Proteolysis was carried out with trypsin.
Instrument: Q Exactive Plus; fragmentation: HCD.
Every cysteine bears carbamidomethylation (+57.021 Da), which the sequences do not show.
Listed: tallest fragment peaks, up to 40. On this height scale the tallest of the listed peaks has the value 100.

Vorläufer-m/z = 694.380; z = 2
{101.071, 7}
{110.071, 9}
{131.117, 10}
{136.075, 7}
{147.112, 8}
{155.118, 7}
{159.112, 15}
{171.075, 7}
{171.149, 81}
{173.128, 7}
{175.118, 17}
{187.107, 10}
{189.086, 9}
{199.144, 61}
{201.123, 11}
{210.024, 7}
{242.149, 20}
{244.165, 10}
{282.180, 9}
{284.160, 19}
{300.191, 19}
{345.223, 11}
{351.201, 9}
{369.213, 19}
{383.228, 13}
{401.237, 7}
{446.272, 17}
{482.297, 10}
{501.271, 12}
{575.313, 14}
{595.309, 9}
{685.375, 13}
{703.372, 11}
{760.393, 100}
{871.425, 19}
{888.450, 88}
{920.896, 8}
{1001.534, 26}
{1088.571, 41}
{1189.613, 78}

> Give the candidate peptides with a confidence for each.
{"VVTSLQGQETGLR": 0.99}

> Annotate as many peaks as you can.
* 175.118 = y1
* 345.223 = y3
* 446.272 = y4
* 575.313 = y5
* 703.372 = y6
* 760.393 = y7
* 888.450 = y8
* 1001.534 = y9
* 501.271 = y9++
* 1088.571 = y10
* 1189.613 = y11
* 595.309 = y11++
* 199.144 = b2
* 300.191 = b3
* 871.425 = y8-NH3
* 282.180 = b3-H2O
* 369.213 = b4-H2O
* 482.297 = b5-H2O
* 171.149 = a2
* 171.075 = internal TS-H2O
* 173.128 = internal VT-CO
* 189.086 = internal TS
* 201.123 = internal VT
* 242.149 = internal LQ
* 401.237 = internal VTSL
* 101.071 = Q immonium